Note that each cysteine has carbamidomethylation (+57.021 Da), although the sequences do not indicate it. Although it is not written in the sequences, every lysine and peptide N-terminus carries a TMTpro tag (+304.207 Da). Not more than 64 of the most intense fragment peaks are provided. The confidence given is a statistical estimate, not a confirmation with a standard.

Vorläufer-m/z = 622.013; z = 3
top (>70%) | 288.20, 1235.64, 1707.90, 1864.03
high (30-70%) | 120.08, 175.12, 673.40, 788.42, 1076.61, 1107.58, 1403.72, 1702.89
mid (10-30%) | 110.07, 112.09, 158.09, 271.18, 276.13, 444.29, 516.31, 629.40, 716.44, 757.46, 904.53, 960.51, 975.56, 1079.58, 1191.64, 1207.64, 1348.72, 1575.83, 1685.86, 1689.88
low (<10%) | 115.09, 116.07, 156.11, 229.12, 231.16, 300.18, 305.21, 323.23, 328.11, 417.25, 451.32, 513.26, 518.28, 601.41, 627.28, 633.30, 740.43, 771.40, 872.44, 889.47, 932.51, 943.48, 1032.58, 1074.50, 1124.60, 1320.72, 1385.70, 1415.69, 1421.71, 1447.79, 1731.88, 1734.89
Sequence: RPDDTAFQIVELR (99%)
PTMs: only the fixed ones; Formula: C76[13C]7H135N21[15N]2O25; Protein: SUN domain-containing protein 1 (SUN1, O94901); Position in protein: 749-761; Taxon: Homo sapiens; Order not fixed by the main ion series: P2-D3
Identified fragments: 112.09 -> imm R-NH3, 120.08 -> imm F, 158.09 -> y1-NH3, 175.12 -> y1, 229.12 -> internal VE, 231.16 -> b1²⁺, 271.18 -> y2-NH3, 276.13 -> internal FQ, 288.20 -> y2, 305.21 -> tag ion, 328.11 -> internal PDD, 417.25 -> y3, 516.31 -> y4, 629.40 -> y5, 673.40 -> b3, 740.43 -> y6-NH3, 757.46 -> y6, 771.40 -> b4-NH3, 788.42 -> b4, 872.44 -> b5-NH3, 889.47 -> b5, 904.53 -> y7, 932.51 -> precursor²⁺, 943.48 -> b6-NH3, 960.51 -> b6, 975.56 -> y8, 1076.61 -> y9, 1079.58 -> a7, 1107.58 -> b7, 1191.64 -> y10, 1207.64 -> a8, 1235.64 -> b8, 1320.72 -> a9, 1348.72 -> b9, 1385.70 -> y12-H2O, 1403.72 -> y12, 1447.79 -> b10, 1864.03 -> precursor

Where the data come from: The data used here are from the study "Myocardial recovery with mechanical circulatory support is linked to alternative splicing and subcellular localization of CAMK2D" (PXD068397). The sample material stems from Homo sapiens. The protease used was trypsin. What were the spectra measured on? Q Exactive HF-X. Processing: isotope clusters collapsed and converted to charge 1; other peaks left as measured.